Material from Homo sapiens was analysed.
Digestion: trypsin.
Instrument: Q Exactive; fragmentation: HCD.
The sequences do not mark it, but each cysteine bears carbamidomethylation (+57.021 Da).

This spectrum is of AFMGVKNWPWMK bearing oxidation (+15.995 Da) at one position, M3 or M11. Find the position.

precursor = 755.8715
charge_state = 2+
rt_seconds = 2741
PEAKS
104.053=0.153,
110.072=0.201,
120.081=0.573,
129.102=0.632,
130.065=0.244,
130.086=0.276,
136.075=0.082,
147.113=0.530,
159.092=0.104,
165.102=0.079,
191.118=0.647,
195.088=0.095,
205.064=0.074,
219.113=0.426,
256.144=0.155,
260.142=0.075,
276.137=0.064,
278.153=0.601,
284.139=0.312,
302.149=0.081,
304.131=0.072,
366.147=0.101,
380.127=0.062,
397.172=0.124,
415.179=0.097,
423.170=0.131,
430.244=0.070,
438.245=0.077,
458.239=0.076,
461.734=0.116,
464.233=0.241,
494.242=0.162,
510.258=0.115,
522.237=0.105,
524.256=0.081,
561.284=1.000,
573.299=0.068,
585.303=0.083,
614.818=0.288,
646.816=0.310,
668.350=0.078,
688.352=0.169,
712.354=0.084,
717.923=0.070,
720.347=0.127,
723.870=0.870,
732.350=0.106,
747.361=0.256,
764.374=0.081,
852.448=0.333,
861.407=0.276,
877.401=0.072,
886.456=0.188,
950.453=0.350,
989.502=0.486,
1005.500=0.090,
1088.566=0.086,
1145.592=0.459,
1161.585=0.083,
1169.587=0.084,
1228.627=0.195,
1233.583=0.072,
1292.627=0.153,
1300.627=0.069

y2 at 278.153, y4 at 561.284 and y7 at 989.502 can be explained by M3 but not by M11. The modification lies on M3, hence AFM(+15.99)GVKNWPWMK.

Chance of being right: 99%
Matched peaks:
104.053	Imm-M
120.081	Imm-F
129.102	y1-H2O
130.086	y1-NH3
147.113	y1
159.092	Imm-W
191.118	a2
205.064	internal M(+15.99)G
219.113	b2
256.144	internal WP-CO
260.142	y2-H2O
278.153	y2
284.139	internal WP
302.149	b3-CH4SO
304.131	internal M(+15.99)GV
366.147	b3
415.179	internal PWM
423.170	b4
458.239	b5-CH4SO
464.233	y3
494.242	a5
522.237	b5
524.256	b9(2+)
561.284	y4
573.299	y9(2+)
614.818	y10-CH4SO(2+)
646.816	y10(2+)
688.352	y11-CH4SO(2+)
720.347	y11(2+)
723.870	precursor-CH4SO(2+)
747.361	y5
764.374	b7
861.407	y6
886.456	b8-CH4SO
950.453	b8
989.502	y7
1088.566	y8
1145.592	y9
1169.587	b10-CH4SO
1228.627	y10-CH4SO
1233.583	b10
1292.627	y10
1300.627	b11-CH4SO